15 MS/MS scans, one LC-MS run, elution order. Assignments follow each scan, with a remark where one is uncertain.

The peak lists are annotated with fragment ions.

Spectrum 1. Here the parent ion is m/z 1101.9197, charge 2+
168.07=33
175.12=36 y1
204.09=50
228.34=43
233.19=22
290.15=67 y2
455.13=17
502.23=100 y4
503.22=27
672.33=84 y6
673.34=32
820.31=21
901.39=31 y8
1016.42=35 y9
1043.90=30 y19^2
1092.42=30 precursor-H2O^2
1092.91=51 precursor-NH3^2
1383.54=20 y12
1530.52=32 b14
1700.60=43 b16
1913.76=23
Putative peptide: DGKGDAC[+57.0215]DHDDDNDGIPDDR selected as M+1
ID confidence: very likely, 90%
Theoretical neutral mass: 2200.8199 Da
Backbone bonds with an ion: 8 of 19
Source protein: Thrombospondin-1 (Thbs1, P35441)

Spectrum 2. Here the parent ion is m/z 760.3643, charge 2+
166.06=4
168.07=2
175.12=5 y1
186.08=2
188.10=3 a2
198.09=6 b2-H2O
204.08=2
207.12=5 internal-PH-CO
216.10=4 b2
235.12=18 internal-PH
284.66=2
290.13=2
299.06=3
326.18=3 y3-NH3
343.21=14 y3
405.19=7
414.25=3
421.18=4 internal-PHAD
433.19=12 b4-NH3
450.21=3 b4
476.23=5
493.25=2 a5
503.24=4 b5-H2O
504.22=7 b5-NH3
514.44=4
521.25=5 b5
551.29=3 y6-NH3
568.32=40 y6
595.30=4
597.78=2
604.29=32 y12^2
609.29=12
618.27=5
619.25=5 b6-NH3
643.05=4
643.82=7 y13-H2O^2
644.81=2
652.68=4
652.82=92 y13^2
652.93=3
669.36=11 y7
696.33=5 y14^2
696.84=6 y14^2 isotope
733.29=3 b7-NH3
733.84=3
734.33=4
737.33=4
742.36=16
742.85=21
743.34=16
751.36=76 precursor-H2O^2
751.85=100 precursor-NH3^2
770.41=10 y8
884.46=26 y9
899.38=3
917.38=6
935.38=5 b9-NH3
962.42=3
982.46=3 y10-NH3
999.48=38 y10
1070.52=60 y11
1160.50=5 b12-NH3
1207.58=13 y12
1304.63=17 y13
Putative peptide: QSPHADNTTPGAPAR
ID confidence: near certain, 99%
Theoretical neutral mass: 1518.7175 Da
Precursor mass error: -2.3 ppm
Backbone bonds with an ion: 11 of 14
Source protein: cGMP-specific 3',5'-cyclic phosphodiesterase (Pde5a, Q8CG03)

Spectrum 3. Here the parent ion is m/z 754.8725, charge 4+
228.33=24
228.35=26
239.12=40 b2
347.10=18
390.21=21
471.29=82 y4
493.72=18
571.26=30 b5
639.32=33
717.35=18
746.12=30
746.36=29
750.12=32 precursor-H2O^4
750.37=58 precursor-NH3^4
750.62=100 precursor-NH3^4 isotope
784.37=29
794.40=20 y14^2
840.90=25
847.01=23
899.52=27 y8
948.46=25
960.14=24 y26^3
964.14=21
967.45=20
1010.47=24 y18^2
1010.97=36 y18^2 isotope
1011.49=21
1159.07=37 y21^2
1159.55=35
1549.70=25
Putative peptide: HTFGQKPSLSTEDSQEENTSKNVPVQK selected as M+1
ID confidence: very likely, 90%
Theoretical neutral mass: 3014.4581 Da
Backbone bonds with an ion: 8 of 26
Source protein: FYN-binding protein 1 (Fyb1, O35601)

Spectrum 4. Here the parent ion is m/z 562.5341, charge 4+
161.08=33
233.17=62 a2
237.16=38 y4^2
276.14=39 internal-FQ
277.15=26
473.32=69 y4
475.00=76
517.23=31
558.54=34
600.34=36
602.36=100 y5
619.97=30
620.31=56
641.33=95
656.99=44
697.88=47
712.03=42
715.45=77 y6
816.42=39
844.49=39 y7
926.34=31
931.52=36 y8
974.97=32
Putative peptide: IFQAHKNC[+57.0215]GQMSEIEAKVR selected as M+1
ID confidence: very likely, 85%
Not ruled out: another sequence or form (long shot, 15%)
Theoretical neutral mass: 2245.1096 Da
Backbone bonds with an ion: 5 of 18
Source protein: Talin-1 (Tln1, P26039)

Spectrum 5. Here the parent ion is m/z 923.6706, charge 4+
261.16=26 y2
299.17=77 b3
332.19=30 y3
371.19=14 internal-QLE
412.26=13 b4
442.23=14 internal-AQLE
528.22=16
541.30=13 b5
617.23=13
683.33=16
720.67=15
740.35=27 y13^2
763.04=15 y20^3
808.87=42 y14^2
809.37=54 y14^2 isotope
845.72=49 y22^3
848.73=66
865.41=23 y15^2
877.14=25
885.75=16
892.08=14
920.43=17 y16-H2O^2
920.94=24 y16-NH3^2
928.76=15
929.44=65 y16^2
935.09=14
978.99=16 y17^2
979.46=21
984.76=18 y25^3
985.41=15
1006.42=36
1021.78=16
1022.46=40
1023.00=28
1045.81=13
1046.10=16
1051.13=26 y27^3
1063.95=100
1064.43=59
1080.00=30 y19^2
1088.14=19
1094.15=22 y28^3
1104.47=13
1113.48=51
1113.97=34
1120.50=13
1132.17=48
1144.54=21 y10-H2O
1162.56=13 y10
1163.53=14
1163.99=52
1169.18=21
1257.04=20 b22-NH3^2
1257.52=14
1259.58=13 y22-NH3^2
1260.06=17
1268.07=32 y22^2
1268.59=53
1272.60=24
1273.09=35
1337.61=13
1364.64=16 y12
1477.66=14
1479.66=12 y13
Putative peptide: VAQLEAQC[+57.0215]QEPC[+47.9847]KDSVQIHDTTGKDC[+57.0215]QEIANK
ID confidence: very likely, 85%
Not ruled out: another sequence or form (long shot, 15%)
Theoretical neutral mass: 3690.6560 Da
Precursor mass error: -0.7 ppm
Backbone bonds with an ion: 16 of 31
Source protein: Fibrinogen gamma chain (Fgg, Q8VCM7)

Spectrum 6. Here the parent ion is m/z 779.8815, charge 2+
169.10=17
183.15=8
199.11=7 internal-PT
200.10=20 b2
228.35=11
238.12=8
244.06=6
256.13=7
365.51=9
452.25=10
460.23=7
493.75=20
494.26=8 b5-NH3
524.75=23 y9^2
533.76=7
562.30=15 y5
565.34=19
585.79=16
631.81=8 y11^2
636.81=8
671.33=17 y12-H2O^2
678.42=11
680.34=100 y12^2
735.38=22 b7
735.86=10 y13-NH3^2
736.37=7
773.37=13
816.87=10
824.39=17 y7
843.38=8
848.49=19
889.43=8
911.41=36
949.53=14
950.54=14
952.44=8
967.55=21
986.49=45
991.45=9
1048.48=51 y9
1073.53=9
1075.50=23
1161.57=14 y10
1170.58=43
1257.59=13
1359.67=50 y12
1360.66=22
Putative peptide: AQPTLHSFDTAQSR
ID confidence: near certain, 99%
Theoretical neutral mass: 1557.7536 Da
Precursor mass error: -3.3 ppm
Backbone bonds with an ion: 6 of 13
Source protein: Regulator of G-protein signaling 18 (Rgs18, Q99PG4)

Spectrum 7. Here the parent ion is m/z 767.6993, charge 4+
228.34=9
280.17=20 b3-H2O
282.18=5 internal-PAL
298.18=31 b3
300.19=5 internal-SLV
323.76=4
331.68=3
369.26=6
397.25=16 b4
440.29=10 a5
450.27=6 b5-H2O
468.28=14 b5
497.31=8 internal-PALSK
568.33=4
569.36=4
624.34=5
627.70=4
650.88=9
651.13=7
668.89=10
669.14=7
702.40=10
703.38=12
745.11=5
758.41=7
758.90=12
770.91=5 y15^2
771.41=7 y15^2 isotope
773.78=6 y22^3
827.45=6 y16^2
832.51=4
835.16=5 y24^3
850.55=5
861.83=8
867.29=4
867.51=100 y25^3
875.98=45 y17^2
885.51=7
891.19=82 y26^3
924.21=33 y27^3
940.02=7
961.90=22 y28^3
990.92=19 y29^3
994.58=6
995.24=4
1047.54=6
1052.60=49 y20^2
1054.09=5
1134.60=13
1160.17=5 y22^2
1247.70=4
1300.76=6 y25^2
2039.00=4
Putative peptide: PSLVAPALSKPKKPLGSSTAAPQRPIATQR
ID confidence: very likely, 90%
Theoretical neutral mass: 3066.7666 Da
Precursor mass error: +0.5 ppm
Backbone bonds with an ion: 11 of 29
Source protein: Microtubule-associated protein RP/EB family member 1 (Mapre1, Q61166)

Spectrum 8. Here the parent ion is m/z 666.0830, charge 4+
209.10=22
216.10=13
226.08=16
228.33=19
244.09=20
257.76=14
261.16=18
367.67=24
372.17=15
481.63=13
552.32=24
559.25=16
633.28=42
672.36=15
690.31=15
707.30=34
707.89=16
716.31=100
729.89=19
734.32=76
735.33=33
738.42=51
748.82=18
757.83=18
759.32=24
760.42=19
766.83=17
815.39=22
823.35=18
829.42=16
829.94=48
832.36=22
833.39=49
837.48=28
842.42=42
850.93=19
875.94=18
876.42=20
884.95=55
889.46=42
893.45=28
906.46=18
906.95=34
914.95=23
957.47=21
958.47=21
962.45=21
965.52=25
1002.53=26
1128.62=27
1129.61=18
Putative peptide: not identified

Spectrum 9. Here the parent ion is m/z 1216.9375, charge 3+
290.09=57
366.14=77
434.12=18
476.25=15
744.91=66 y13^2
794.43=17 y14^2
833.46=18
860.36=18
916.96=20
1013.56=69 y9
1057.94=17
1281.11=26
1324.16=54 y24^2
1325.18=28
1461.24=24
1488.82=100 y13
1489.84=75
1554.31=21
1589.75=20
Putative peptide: VIEEEQC[+57.0215]LSGTENQSLDQVPLQHPSEQIQAIK selected as M+1
ID confidence: toss-up, 60%
Not ruled out: another sequence or form (toss-up, 40%)

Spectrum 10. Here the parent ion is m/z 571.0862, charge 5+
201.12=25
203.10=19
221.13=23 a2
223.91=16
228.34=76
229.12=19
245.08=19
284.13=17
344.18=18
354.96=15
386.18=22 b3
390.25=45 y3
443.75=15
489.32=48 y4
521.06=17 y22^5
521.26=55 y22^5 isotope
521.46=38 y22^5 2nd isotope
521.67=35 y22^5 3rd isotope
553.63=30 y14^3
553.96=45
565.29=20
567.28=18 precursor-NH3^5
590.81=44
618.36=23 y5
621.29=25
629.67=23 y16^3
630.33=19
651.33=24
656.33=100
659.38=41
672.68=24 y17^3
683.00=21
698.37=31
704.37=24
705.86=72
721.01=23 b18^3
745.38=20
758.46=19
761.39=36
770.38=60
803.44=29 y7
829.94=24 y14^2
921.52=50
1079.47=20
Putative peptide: TFHFDSVEDIHSRFQSLNAEVSKR selected as M+2
ID confidence: very likely, 90%
Theoretical neutral mass: 2848.3893 Da
Backbone bonds with an ion: 10 of 23
Source protein: Leukocyte elastase inhibitor A (Serpinb1a, Q9D154)

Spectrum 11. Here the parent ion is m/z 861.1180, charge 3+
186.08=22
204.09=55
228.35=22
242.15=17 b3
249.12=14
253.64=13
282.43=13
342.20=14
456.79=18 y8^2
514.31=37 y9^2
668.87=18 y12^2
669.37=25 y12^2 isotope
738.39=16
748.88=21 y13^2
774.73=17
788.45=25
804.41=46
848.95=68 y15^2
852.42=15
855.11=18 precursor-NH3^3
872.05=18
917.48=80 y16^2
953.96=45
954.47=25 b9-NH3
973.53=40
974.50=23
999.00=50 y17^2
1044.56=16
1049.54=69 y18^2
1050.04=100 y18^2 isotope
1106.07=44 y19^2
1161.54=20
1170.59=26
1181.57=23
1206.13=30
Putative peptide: AVAQLTYHSLC[+57.0215]PPDDLANRGLLR selected as M+1
ID confidence: likely, 80%
Not ruled out: AVAQ[+0.9840]LTYHSLC[+57.0215]PPDDLANRGLLR (long shot, 5%)
The 1 Da shift has two readings: isotope or deamidation.
Source protein: Polyunsaturated fatty acid lipoxygenase ALOX12 (Alox12, P39655)

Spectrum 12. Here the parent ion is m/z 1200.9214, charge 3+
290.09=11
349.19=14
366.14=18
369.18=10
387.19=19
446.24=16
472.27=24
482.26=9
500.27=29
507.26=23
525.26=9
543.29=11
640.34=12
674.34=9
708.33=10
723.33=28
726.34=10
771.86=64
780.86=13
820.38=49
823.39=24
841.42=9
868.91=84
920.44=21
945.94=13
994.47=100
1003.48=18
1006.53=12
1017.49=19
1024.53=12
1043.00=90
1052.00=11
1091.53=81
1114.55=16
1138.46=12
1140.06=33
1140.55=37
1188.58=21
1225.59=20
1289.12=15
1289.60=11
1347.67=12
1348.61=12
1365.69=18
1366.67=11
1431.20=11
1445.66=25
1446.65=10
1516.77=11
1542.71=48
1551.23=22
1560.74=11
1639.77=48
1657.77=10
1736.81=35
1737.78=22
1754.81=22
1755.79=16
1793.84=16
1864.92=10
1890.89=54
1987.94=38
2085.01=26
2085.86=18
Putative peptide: none found

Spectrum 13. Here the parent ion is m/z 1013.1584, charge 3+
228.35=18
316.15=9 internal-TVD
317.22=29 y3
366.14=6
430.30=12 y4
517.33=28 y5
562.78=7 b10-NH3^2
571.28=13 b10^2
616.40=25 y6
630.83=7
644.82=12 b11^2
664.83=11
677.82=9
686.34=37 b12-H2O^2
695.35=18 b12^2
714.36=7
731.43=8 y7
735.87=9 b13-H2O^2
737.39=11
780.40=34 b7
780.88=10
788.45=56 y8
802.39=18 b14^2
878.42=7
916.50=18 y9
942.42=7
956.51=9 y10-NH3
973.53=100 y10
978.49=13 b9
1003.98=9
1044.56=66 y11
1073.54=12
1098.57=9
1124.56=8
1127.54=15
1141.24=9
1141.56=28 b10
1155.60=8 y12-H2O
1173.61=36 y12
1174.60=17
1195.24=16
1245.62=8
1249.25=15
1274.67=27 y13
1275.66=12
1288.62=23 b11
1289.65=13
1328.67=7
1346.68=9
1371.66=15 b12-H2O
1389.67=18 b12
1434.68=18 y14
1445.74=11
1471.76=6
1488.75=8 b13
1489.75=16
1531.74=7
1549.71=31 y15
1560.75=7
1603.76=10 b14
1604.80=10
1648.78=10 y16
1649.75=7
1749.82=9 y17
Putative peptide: TGLK[+43.0058]AHEPTYFTVDC[+57.0215]TEAGQGDVSIGIK
ID confidence: very likely, 90%
Theoretical neutral mass: 3036.4499 Da
Precursor mass error: +1.2 ppm
Backbone bonds with an ion: 18 of 27
Source protein: Filamin-A (Flna, Q8BTM8)

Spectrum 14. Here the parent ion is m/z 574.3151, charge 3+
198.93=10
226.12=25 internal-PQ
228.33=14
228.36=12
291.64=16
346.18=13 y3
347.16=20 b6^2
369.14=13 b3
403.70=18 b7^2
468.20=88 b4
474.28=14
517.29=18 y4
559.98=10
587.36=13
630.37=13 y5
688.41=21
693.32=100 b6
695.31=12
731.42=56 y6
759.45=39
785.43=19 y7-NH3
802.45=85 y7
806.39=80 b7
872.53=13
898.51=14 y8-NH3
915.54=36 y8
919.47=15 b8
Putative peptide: HC[+57.0215]AVPQLIATLK[+43.0058]NGR
ID confidence: very likely, 90%
Theoretical neutral mass: 1719.9203 Da
Precursor mass error: +1.9 ppm
Backbone bonds with an ion: 9 of 14
Source protein: Platelet factor 4 (Pf4, Q9Z126)

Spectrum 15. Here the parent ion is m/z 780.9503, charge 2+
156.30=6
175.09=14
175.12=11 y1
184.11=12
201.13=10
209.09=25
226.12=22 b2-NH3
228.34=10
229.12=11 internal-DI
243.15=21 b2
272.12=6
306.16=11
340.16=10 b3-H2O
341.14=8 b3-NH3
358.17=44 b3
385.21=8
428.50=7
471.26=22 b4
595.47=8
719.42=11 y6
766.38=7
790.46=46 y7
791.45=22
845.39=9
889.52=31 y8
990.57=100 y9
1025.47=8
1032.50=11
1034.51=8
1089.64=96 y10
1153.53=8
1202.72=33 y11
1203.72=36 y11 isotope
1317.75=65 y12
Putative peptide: NKDIVTVANAVFLR selected as M+1
ID confidence: near certain, 99%
Theoretical neutral mass: 1558.8831 Da
Backbone bonds with an ion: 8 of 13
Source protein: Glia-derived nexin (Serpine2, Q07235)

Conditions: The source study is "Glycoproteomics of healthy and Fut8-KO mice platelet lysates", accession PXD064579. Origin (species): Mus musculus. Conditions of this sample: material: platelet lysate; extract: HILIC glycopeptide enrichment of tryptic peptides. Digestion: trypsin. MS2 spectra: HCD, acquired on Orbitrap Exploris 480.